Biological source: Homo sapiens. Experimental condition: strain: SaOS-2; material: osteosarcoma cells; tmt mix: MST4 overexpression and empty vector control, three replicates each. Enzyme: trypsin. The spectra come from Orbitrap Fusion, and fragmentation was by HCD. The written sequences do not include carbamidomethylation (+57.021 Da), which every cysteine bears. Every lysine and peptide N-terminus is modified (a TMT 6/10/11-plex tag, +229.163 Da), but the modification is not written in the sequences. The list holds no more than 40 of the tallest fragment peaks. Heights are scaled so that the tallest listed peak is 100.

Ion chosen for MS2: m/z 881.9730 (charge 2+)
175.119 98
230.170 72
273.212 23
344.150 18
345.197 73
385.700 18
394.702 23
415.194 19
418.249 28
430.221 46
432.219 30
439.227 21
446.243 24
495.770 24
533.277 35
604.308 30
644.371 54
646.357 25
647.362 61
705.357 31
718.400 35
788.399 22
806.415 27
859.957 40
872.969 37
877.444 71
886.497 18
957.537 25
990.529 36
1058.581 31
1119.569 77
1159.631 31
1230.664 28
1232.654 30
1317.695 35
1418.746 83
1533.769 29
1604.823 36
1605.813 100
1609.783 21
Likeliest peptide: DTSATTALELVAGER 0.99
Molecular formula: C71[13C]4H128N19[15N]O28
Monoisotopic mass: 1761.9311 Da
Error: +0.2 ppm
Share of listed intensity explained: 67%
Bond coverage: 12 of 14
From protein: Structural maintenance of chromosomes protein 2 (SMC2, O95347)
Residues: 534-548
Protein's organism: Homo sapiens
Residues whose order the peaks leave open: A12-E14
Annotation:
175.119 98 y1
230.170 72 intact tag
273.212 23 unknown
344.150 18 unknown
345.197 73 b1
385.700 18 unknown
394.702 23 unknown
415.194 19 y4-NH3
418.249 28 a2
430.221 46 unknown
432.219 30 y4
439.227 21 unknown
446.243 24 b2
495.770 24 unknown
533.277 35 b3
604.308 30 b4
644.371 54 y6
646.357 25 unknown
647.362 61 unknown
705.357 31 b5
718.400 35 unknown
788.399 22 b6-H2O
806.415 27 b6
859.957 40 unknown
872.969 37 parent-H2O++
877.444 71 b7
886.497 18 y8
957.537 25 y9
990.529 36 b8
1058.581 31 y10
1119.569 77 b9
1159.631 31 y11
1230.664 28 y12
1232.654 30 b10
1317.695 35 y13
1418.746 83 y14
1533.769 29 unknown
1604.823 36 unknown
1605.813 100 unknown
1609.783 21 unknown